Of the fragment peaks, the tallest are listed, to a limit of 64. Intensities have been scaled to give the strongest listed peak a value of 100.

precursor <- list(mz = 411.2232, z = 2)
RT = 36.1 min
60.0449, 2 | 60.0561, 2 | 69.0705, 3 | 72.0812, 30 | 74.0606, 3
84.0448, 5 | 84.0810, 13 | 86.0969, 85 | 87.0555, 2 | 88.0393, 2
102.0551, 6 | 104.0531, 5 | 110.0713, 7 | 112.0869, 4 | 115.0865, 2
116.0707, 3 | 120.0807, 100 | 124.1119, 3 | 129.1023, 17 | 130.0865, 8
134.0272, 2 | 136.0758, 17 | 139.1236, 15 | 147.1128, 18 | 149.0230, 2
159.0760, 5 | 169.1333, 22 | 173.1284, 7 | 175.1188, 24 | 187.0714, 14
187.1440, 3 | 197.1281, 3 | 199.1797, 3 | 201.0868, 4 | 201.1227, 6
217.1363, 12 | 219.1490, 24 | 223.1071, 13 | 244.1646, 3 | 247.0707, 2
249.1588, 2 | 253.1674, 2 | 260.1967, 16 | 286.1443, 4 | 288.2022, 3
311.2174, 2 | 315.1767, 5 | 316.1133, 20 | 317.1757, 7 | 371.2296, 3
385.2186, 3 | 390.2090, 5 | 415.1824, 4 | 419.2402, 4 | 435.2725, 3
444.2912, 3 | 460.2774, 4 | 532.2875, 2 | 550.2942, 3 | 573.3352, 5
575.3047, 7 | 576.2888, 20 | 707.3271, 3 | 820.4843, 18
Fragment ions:
- 147.1128: y1
- 260.1967: y2
- 460.2774: y4
- 575.3047: y5
- 129.1023: y1-H2O
- 130.0865: y1-NH3
- 371.2296: y3-H2O
- 219.1490: a2
- 159.0760: internal-DA-CO
- 187.0714: internal-DA
- 201.0868: internal-AE
- 316.1133: internal-DAE
- 415.1824: internal-VDAE
- 72.0812: immonium V
- 84.0448: immonium E-H2O
- 84.0810: immonium K-NH3
- 86.0969: immonium L/I
- 88.0393: immonium D
- 102.0551: immonium E
- 120.0807: immonium F
Suggested sequence: FVDAEIK (prob. 95%)
Modified residues: none
Chemical formula: C38H60N8O12
Precursor mass error: -1.5 ppm
Share of listed intensity explained: 59%
Precursor neutral mass: 820.432 Da

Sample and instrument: The sample was prepared from Schistosoma mansoni. Experimental condition: material: male head; time: adult, 45 days after mouse infection; sex: male. The enzyme used for digestion was trypsin.